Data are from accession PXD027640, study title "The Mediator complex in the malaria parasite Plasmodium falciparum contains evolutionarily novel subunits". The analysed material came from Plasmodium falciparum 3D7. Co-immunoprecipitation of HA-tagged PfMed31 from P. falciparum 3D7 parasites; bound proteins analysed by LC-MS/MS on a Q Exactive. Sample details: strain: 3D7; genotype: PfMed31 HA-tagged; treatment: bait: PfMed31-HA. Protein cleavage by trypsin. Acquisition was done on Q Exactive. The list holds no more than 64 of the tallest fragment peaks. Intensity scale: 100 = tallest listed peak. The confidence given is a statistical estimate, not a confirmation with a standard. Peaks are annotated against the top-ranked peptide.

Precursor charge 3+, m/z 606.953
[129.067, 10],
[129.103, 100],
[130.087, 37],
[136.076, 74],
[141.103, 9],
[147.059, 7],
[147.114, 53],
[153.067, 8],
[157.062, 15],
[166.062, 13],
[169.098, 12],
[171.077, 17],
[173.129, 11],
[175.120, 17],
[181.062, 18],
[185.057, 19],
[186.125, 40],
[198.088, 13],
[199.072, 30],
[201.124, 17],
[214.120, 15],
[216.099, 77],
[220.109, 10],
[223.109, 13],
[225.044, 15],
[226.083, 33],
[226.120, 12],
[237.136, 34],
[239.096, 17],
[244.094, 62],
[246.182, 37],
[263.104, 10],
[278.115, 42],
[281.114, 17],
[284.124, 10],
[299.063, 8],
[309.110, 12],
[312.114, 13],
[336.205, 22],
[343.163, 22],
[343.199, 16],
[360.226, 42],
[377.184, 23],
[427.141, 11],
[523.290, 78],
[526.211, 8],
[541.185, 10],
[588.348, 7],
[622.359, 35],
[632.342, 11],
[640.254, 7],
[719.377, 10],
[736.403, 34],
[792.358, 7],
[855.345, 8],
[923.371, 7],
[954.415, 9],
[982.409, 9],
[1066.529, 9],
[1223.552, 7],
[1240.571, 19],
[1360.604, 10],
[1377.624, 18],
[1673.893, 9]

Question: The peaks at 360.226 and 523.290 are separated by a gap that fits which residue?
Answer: Between the peaks lies a gap of 163.064, matching tyrosine (Y), for which the residue mass is 163.063.

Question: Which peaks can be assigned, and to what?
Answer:
m/z 129.103: y1-18
m/z 130.087: y1-17
m/z 136.076: imm(Y)
m/z 147.114: y1
m/z 186.125: NV-28 internal
m/z 214.120: NV internal
m/z 216.099: a2
m/z 226.083: b2-18
m/z 237.136: VH internal
m/z 244.094: b2
m/z 246.182: y2
m/z 278.115: YN internal
m/z 312.114: HC[Propionamide] internal
m/z 336.205: VVH internal
m/z 343.163: b3
m/z 343.199: y3-17
m/z 360.226: y3
m/z 377.184: NVY internal
m/z 427.141: HC[Propionamide]D internal
m/z 523.290: y4
m/z 526.211: VHC[Propionamide]D internal
m/z 541.185: HC[Propionamide]DN internal
m/z 622.359: y5
m/z 719.377: y6-17
m/z 736.403: y6
m/z 954.415: a8
m/z 982.409: b8
m/z 1066.529: y9
m/z 1223.552: y10-17
m/z 1240.571: y10
m/z 1360.604: y11-17
m/z 1377.624: y11

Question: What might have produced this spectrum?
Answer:
- NEVVHC[Propionamide]DNTNVYNVK, 0.90

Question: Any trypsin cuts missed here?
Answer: No missed cleavages.